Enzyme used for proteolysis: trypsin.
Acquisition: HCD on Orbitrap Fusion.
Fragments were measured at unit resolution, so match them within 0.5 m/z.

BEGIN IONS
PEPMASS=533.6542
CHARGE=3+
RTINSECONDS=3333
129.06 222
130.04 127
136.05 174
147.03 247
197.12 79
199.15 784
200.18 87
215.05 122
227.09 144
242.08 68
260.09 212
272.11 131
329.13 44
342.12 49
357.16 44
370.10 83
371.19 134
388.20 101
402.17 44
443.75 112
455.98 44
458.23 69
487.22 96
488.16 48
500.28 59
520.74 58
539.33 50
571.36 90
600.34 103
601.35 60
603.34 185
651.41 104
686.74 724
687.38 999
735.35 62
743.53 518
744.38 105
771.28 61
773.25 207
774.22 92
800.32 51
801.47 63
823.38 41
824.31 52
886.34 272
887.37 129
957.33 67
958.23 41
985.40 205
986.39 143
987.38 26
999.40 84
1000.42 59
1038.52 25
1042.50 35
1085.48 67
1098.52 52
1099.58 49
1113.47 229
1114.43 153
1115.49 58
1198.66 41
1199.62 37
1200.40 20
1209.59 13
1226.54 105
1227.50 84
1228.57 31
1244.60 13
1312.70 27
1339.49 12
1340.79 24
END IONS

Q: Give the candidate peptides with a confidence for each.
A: IIATRSEIDLVQIK (highly likely); or IIATRSEDILVQIK (less likely)
The peaks leave doubt about the order of one residue pair.

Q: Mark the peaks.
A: y1 147.03; y2 260.09; y3 388.20; y4 487.22; y5 600.34; y8 957.33; y11²⁺ 651.41; y12²⁺ 687.38; y13²⁺ 743.53; b2 227.09; b7 771.28; b9 999.40; b9²⁺ 500.28; y1-H2O 129.06; y2-H2O 242.08; y3-H2O 370.10; a2 199.15; y3-NH3 or a4 371.19; y8 isotope 958.23; b9 isotope 1000.42